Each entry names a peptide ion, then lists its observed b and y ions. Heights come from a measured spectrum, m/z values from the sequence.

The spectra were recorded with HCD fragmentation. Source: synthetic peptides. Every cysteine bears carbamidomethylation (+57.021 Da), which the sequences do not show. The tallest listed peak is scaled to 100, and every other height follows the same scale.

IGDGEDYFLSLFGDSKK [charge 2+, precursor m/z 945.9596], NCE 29
147.113;9 y1
171.113;6 b2
275.208;7 y2
286.140;13 b3
343.161;6 b4
362.240;30 y3
472.204;14 b5
477.267;8 y4
534.288;46 y5
587.231;25 b6
652.848;4 y11²⁺
681.357;55 y6
710.361;5 y12²⁺
750.294;10 b7
774.883;2 y13²⁺
794.441;32 y7
803.393;27 y14²⁺
860.907;15 y15²⁺
881.473;100 y8
889.418;36 y16²⁺
897.362;19 b8
994.557;73 y9
1010.447;8 b9
1097.479;4 b10
1141.625;69 y10
1210.563;2 b11
1304.688;39 y11
1357.631;1 b12
1419.715;35 y12
1529.679;2 b14
1548.758;5 y13
1605.780;5 y14
1720.807;2 y15
1777.828;4 y16

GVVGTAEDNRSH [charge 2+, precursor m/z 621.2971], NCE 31
156.077;30 y1
157.097;32 b2
243.109;5 y2
256.166;18 b3
313.187;9 b4
379.165;2 y6²⁺
399.210;3 y3
414.235;7 b5
414.683;10 y7²⁺
465.207;24 y8²⁺
493.718;70 y9²⁺
513.253;26 y4
543.252;100 y10²⁺
543.762;43 b11²⁺
592.786;3 y11²⁺
628.280;26 y5
757.322;45 y6
828.359;54 y7
929.407;27 y8
986.429;98 y9
999.485;3 b10
1085.497;26 y10
1086.517;16 b11

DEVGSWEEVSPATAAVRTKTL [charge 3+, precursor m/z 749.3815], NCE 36
132.102;3 y1
233.150;4 y2
245.077;100 b2
344.145;10 b3
401.167;6 b4
480.795;4 y9²⁺
488.199;2 b5
516.314;2 y10²⁺
564.840;21 y11²⁺
608.356;17 y12²⁺
618.393;8 y5
657.891;3 y13²⁺
717.462;7 y6
722.412;4 y14²⁺
786.933;7 y15²⁺
788.499;17 y7
859.536;19 y8
952.000;4 y18²⁺
960.584;24 y9
1031.621;10 y10
1128.674;62 y11
1215.706;44 y12
1314.774;11 y13
1443.817;5 y14

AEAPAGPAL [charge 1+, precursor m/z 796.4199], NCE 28
201.087;2 b2
272.124;5 b3
300.192;24 y3
357.213;22 y4
369.177;4 b4
428.250;2 y5
440.214;6 b5
497.235;17 b6
525.303;100 y6
594.288;3 b7
596.340;26 y7
665.325;8 b8

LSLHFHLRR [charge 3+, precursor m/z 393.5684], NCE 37
175.119;100 y1
201.123;12 b2
222.656;1 y3²⁺
291.185;12 y4²⁺
331.220;4 y2
364.719;42 y5²⁺
424.742;34 b7²⁺
433.249;59 y6²⁺
444.304;8 y3
451.266;1 b4
489.791;14 y7²⁺
533.307;34 y8²⁺
581.363;17 y4
728.431;13 y5
735.394;3 b6
848.478;9 b7
865.490;2 y6

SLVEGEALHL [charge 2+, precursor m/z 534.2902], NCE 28
132.102;8 y1
201.123;100 b2
269.161;33 y2
300.192;20 b3
382.245;6 y3
429.234;4 b4
434.232;14 y8²⁺
453.282;8 y4
490.774;1 y9²⁺
582.325;4 y5
639.346;66 y6
768.389;87 y7
867.457;79 y8

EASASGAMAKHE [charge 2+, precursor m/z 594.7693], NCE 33
148.060;10 y1
201.087;22 b2
285.119;79 y2
288.119;44 b3
359.156;21 b4
372.179;9 y7²⁺
413.214;29 y3
415.695;29 y8²⁺
446.188;9 b5
451.213;20 y9²⁺
484.251;29 y4
494.729;31 y10²⁺
503.210;6 b6
521.243;13 b11²⁺
530.248;24 y11²⁺
574.247;13 b7
615.292;25 y5
686.329;18 y6
743.350;62 y7
830.383;100 y8
901.420;38 y9
988.452;24 y10

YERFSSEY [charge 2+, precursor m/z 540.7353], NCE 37
182.081;100 y1
293.113;37 b2
449.214;28 b3
596.283;7 b4
683.315;14 b5
770.347;28 b6
788.357;11 y6
899.389;34 b7
917.400;8 y7

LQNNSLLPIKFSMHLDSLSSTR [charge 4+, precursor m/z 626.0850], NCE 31
175.119;22 y1
242.150;47 b2
276.167;3 y2
356.193;5 b3
363.199;5 y3
450.231;12 y4
503.589;5 y13³⁺
508.262;14 y9²⁺
541.284;3 y14³⁺
557.268;5 b5
573.635;31 y15³⁺
573.782;3 y10²⁺
611.329;17 y16³⁺
650.347;19 y6
670.352;8 b6
678.035;15 y18³⁺
690.832;15 y12²⁺
716.049;12 y19³⁺
742.724;3 b20³⁺
754.063;46 y20³⁺
754.880;19 y13²⁺
765.374;32 y7
783.436;7 b7
796.750;7 y21³⁺
811.422;8 y14²⁺
812.437;8 b14²⁺
859.948;100 y15²⁺
878.458;15 y8
916.490;22 y16²⁺
973.032;10 y17²⁺
1015.517;10 y9
1016.548;10 y18²⁺
1233.589;3 y11
1380.658;5 y12

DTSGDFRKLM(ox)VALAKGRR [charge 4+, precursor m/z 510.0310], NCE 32
175.119;8 y1
217.082;18 b2
386.251;3 y7²⁺
388.242;3 y3
435.785;3 y8²⁺
509.303;3 y9²⁺
516.336;2 y4
521.321;28 y13³⁺
559.663;4 y14³⁺
578.670;27 y15³⁺
607.681;100 y16³⁺
641.363;3 y17³⁺

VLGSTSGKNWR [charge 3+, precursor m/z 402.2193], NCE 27
175.119;2 y1
213.160;7 b2
330.682;1 y5²⁺
361.198;2 y2
374.198;8 y6²⁺
424.722;14 y7²⁺
468.238;12 y8²⁺
475.241;7 y3
496.749;100 y9²⁺
553.291;45 y10²⁺
603.336;3 y4
660.358;11 y5
747.390;14 y6
848.437;4 y7
935.469;1 y8
992.491;2 y9